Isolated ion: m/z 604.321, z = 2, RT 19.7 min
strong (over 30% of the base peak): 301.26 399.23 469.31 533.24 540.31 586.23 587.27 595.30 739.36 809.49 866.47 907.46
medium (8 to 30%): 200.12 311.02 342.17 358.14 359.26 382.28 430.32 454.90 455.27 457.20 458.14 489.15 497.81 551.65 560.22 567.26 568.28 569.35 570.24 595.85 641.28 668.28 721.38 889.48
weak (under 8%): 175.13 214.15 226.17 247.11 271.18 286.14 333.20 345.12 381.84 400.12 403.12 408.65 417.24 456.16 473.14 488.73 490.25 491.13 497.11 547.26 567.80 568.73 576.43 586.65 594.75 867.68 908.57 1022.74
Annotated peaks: 301.26 [y3], 469.31 [y5], 540.31 [y6], 641.28 [y7], 809.49 [y9], 866.47 [y10], 497.81 [y11 2+], 533.24 [y12 2+], 214.15 [b3], 342.17 [b4], 399.23 [b5], 567.26 [b7], 668.28 [b8], 739.36 [b9], 907.46 [b11], 382.28 [b5-NH3], 721.38 [b9-H2O], 889.48 [b11-H2O], 595.30 [precursor-H2O 2+], 400.12 [b5 M+1], 908.57 [b11 M+1]
What it could be:
* AAAQGPATAPAPGK (confidence 0.99)
Mods: none; Calculated mass: 1206.6357 Da; Protein: CN hydrolase domain-containing protein (AB1Y20_022345, A0AB34JH90); Position in protein: 32-45; Specificity: one end was not made by the enzyme; Stretches of unproven order: P6-A7, P10-A11, P12-K14

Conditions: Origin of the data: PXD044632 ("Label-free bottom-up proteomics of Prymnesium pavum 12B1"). The origin of the sample is Prymnesium parvum. The sample: strain: 12B1; material: lyophilized cell pellet; extract: tryptic peptides (urea/SDS lysate). Enzyme used for proteolysis: trypsin. Spectra were recorded on Orbitrap Fusion using CID fragmentation. Fragment masses are of low resolution, good to about 0.5 m/z.